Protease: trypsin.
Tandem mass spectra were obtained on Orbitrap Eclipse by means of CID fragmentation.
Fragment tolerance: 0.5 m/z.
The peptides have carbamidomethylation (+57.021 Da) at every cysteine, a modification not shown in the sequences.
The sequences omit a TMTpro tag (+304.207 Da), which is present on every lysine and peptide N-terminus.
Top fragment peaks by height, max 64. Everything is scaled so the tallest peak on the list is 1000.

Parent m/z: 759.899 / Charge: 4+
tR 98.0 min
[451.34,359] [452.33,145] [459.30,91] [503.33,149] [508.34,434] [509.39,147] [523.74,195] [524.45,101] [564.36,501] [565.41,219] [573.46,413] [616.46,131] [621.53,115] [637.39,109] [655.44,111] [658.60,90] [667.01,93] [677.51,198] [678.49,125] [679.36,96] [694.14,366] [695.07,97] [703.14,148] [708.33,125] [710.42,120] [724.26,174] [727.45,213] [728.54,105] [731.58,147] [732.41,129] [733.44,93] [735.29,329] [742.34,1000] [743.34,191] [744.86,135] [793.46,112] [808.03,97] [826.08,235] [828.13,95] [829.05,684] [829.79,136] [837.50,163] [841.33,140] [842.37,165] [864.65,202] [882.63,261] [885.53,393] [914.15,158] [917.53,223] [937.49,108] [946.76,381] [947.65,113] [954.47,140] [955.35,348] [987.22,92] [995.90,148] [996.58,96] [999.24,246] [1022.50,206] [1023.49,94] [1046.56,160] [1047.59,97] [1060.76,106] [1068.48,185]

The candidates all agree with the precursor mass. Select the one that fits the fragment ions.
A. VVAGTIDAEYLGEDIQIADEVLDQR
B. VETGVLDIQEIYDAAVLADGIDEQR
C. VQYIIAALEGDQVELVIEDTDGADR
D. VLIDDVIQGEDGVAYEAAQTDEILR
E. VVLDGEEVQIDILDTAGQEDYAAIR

Option E: VVLDGEEVQIDILDTAGQEDYAAIR. Matched b and y ions by option: 3 for A, 2 for B, 6 for C, 3 for D and 14 for E.

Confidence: almost certain
Peak identities:
708.33	y6
837.50	y7
1022.50	y9
655.44	y12^2
826.08	y15^2
882.63	y16^2
946.76	y17^2
1060.76	y19^2
503.33	b2
616.46	b3
731.58	b4
917.53	b6
1046.56	b7
808.03	b12^2
864.65	b13^2
1023.49	y9 M+1
1047.59	b7 M+1